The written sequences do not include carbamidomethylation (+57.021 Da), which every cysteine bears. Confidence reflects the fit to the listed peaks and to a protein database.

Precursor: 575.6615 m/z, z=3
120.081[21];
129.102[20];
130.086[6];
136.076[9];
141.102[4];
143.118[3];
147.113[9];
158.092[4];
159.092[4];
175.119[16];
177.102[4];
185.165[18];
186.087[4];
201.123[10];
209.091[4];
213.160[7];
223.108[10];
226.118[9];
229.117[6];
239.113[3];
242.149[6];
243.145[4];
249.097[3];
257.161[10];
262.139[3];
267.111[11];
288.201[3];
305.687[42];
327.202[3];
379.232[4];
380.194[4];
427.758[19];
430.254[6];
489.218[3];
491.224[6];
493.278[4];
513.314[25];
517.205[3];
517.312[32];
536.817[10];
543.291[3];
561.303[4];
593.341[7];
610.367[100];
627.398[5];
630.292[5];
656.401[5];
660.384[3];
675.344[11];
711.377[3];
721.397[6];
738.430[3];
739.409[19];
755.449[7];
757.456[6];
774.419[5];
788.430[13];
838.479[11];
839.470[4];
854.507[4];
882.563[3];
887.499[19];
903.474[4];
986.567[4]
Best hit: VINKFEGVVEPPQIR
P(correct): 99%
Modifications: none | Molecular formula: C79H129N21O22 | Precursor mass error: +0.3 ppm | Matched intensity: 58% | Backbone bonds with an ion: 9 of 14 | Source protein: Thioredoxin domain-containing protein (NEMVEDRAFT_v1g79012, A7REX0) | Organism: Nematostella vectensis | Neutral mass: 1723.963 Da | Order not shown by the fragments: V1-I2, K4-G7, P12-Q13
Ion assignments:
imm(F) 120.081
y1-NH3 158.092
y1 175.119
a2 185.165
int VE-CO 201.123
b2 213.160
int PQ 226.118
int VE 229.117
int QI 242.149
int NK 243.145
y4 2+ 257.161
y2 288.201
y5 2+ 305.687
b3 327.202
y4 513.314
y5-NH3 593.341
y5 610.367
y6-H2O 721.397
y6 739.409
b7 788.430
y7 838.479
b8 887.499
b9 986.567

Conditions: Biological source: Nematostella vectensis. Protein digestion was performed with trypsin. Instrument = Q Exactive; fragmentation = HCD.